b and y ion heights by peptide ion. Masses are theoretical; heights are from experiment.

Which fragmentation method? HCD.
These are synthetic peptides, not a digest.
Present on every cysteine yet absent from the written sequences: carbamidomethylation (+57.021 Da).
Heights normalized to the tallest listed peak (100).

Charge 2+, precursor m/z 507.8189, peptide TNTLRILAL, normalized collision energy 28
132.102	51	y1
203.139	59	y2
216.098	45	b2
293.669	8	b5^2
316.223	4	y3
317.146	9	b3
350.211	13	b6^2
406.753	7	b7^2
442.272	9	b8^2
585.408	21	y5
586.331	16	b5
698.492	33	y6
799.540	100	y7
812.499	69	b7
883.536	53	b8
913.583	11	y8

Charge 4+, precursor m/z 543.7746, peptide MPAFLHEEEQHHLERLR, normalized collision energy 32
175.119	3	y1
412.248	3	y6^2
480.778	4	y7^2
538.269	46	y12^3
544.807	9	y8^2
575.964	18	y13^3
609.329	9	y9^2
624.987	37	y14^3
648.666	61	y15^3
673.850	31	y10^2
681.017	100	y16^3
738.371	53	y11^2
806.901	93	y12^2
863.443	40	y13^2
936.977	27	y14^2
972.495	13	y15^2

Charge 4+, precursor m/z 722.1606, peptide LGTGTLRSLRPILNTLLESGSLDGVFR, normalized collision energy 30
171.113	12	b2
175.119	21	y1
322.187	10	y2
329.182	9	b4
478.277	44	y4
590.304	8	y11^2
593.304	56	y5
689.930	17	b13^2
706.388	28	y6
727.418	9	b21^3
746.952	33	b14^2
793.420	27	y7
797.475	69	b15^2
850.442	43	y8
854.017	100	b16^2
910.559	54	b17^2
937.474	44	y9
975.081	46	b18^2
1018.597	10	b19^2
1047.108	14	b20^2
1066.516	28	y10
1090.624	15	b21^2
1179.600	9	y11

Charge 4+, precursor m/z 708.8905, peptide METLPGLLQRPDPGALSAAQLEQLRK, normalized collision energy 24
147.113	1	y1
261.090	28	b2
272.682	1	y4^2
303.214	1	y2
362.138	27	b3
393.745	1	y6^2
416.298	1	y3
457.775	1	y7^2
475.222	6	b4
493.293	1	y8^2
528.812	1	y9^2
544.357	1	y4
565.313	1	y16^3
570.316	1	b10^2
617.346	1	y17^3
628.870	1	y11^2
660.032	1	y18^3
664.388	1	y12^2
673.399	2	y5
676.356	1	b12^2
692.899	1	y13^2
697.727	3	y19^3
735.422	1	y20^3
741.425	6	y14^2
754.429	4	y21^3
786.780	100	y22^3
788.911	1	b15^2
798.939	1	y15^2
824.475	8	y23^3
847.465	1	y16^2
858.157	25	y24^3
896.150	1	b25^3
901.171	6	y25^3
914.542	1	y7
985.579	1	y8
1046.087	1	y19^2
1056.616	1	y9
1131.140	1	y21^2
1143.648	1	y10
1179.666	1	y22^2

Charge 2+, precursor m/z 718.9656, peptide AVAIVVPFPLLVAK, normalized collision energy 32
171.113	43	b2
242.150	89	b3
355.234	46	b4
430.302	5	y4
442.784	7	y8^2
454.302	26	b5
640.439	34	y6
884.560	100	y8
983.629	42	y9
1082.697	26	y10
1266.818	5	y12

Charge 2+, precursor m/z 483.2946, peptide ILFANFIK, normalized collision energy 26
147.113	2	y1
227.175	27	b2
260.197	2	y2
261.158	1	y4^2
370.211	3	y6^2
374.244	1	b3
407.265	2	y3
426.753	2	y7^2
445.281	1	b4
521.308	4	y4
559.324	1	b5
592.345	14	y5
706.392	1	b6
739.414	100	y6
852.498	21	y7

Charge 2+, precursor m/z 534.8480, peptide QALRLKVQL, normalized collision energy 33
132.102	34	y1
200.103	10	b2
235.148	100	b4^2
260.160	11	y2
469.288	27	b4
469.301	27	b8^2
582.372	13	b5
710.467	34	b6
809.536	40	b7
869.593	21	y7

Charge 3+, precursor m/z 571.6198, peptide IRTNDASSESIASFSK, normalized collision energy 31
147.113	22	y1
234.145	26	y2
300.659	15	b5^2
336.177	12	b6^2
379.693	5	b7^2
381.213	29	y3
468.245	35	y4
531.247	3	b10^2
539.282	100	y5
600.310	70	b5
652.366	46	y6
671.347	62	b6
739.398	81	y7
758.379	33	b7
800.384	19	y15^2
845.411	18	b8
868.441	34	y8
955.473	48	y9
974.454	16	b9
1042.505	14	y10
1061.486	12	b10

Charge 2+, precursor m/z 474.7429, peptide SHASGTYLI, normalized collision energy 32
132.102	100	y1
225.098	42	b2
245.186	27	y2
296.135	40	b3
383.167	13	b4
440.189	12	b5
541.237	64	b6
704.300	88	b7
817.384	20	b8